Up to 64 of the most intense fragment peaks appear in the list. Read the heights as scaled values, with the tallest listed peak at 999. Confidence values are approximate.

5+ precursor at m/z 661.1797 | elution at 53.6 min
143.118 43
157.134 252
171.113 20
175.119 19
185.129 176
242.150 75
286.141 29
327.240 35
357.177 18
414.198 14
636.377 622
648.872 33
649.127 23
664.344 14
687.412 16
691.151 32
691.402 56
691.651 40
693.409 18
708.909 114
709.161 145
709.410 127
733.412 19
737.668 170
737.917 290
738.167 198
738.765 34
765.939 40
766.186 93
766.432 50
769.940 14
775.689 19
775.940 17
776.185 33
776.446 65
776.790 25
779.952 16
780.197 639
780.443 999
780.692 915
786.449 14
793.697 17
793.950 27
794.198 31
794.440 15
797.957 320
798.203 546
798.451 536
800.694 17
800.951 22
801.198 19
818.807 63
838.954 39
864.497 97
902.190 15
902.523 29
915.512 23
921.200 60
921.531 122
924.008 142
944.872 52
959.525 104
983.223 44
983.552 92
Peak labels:
175.12	y1
687.41	y6
636.38	y11^2+
818.81	y21^3+
864.50	y22^3+
902.19	y23^3+
921.20	y24^3+
944.87	y25^3+
983.22	y26^3+
185.13	b2
242.15	b3
797.96	b15^2+
798.45	y7-H2O
902.52	y16-NH3^2+
157.13	a2
286.14	internal-GLD
357.18	internal-AGLD
921.53	y24^3+ 13C
983.55	y26^3+ 13C
Best match: LAGLDAGLHQLHVRLHALDTRVVELTQGLR [0.90]
Molecular formula: C145H245N47O41 | Intensity explained: 33% | Backbone bonds with an ion: 12 of 29 | Species: Homo sapiens

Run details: Sample from Homo sapiens. Protease used: trypsin. Fragmentation by HCD.